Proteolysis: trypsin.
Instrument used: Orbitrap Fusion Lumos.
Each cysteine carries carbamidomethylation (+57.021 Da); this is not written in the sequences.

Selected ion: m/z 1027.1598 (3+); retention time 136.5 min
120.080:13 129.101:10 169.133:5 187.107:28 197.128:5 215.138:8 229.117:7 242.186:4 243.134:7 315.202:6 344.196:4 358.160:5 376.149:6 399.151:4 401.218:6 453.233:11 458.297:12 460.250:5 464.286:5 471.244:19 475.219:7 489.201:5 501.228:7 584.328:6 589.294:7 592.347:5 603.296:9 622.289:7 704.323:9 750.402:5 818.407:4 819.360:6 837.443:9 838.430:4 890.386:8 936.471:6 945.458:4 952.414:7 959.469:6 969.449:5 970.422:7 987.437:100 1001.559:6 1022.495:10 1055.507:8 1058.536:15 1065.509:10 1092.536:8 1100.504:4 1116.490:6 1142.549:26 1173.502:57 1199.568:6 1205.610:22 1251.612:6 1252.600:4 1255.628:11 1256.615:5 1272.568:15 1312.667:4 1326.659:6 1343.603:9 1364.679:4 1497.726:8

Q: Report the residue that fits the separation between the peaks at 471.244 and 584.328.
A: That is a gap of 113.084, so it matches leucine or isoleucine (L/I) (residue mass 113.084).

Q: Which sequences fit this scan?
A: EILDLPDYVFPVFGMAVGEPADDENGAAK, secure

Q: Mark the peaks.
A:
y10: 987.437
y12: 1173.502
b10: 1205.610
b4: 471.244
y13: 1272.568
b9: 1058.536
imm(F): 120.080
b4-H2O: 453.233
y1-H2O: 129.101
y7: 704.323
y14: 1343.603
PVFGMA internal: 603.296
a2: 215.138
y9: 890.386
PDYV internal: 475.219
y6: 589.294
PDYVF internal: 622.289
y10-NH3: 970.422
b2: 243.134
LD internal: 229.117
b8: 959.469
PVFG internal: 401.218
y11: 1116.490
PDY internal: 376.149
b5: 584.328
PV-CO internal: 169.133
y5: 460.250
PV internal: 197.128
PADD internal: 399.151
VFP internal: 344.196

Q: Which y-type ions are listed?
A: y5, y6, y7, y9, y10, y11, y12, y13 and y14.

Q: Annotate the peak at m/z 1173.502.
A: The peak at m/z 1173.502 is the ion y12, which here means the last 12 residues (GEPADDENGAAK), charge 1+.

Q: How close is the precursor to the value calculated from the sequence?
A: Using the theoretical m/z of 1027.1583, one obtains an error of +1.4 ppm.

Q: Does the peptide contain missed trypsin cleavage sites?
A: No missed cleavages.